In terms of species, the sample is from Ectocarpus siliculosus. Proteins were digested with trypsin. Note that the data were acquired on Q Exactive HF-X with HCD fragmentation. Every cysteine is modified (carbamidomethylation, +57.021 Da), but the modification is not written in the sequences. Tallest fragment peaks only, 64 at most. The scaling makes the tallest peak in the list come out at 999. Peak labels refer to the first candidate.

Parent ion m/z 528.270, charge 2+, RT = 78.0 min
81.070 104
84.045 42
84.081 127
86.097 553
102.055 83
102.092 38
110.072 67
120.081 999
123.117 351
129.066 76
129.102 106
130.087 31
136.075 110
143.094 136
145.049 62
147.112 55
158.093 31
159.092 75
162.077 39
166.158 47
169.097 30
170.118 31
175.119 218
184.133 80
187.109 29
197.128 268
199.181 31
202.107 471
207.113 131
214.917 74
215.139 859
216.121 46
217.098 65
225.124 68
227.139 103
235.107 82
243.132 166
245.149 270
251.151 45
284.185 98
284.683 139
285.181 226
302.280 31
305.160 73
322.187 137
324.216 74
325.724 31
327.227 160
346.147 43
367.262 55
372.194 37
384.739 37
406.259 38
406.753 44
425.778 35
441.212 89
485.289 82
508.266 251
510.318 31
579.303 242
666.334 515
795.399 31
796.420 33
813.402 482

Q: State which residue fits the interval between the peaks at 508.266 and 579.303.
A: Measured gap 71.037 versus residue mass 71.037: a match to alanine (A).

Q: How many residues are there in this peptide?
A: 8 residues long.

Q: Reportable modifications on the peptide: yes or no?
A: Modifications to report: none.

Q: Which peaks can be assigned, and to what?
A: 84.045 -> imm(E-H2O), 86.097 -> imm(L/I), 102.055 -> a1, 120.081 -> imm(F), 158.093 -> y1-NH3, 159.092 -> imm(W), 175.119 -> y1, 207.113 -> FS-CO internal, 215.139 -> a2, 217.098 -> FS-H2O internal, 225.124 -> b2-H2O, 235.107 -> FS internal, 243.132 -> b2, 305.160 -> y2-NH3, 322.187 -> y2, 372.194 -> b3-H2O, 508.266 -> y3, 579.303 -> y4, 666.334 -> y5, 795.399 -> y6-H2O, 813.402 -> y6

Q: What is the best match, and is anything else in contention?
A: EIFSAWFR - confident, 99%

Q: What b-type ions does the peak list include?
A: b2.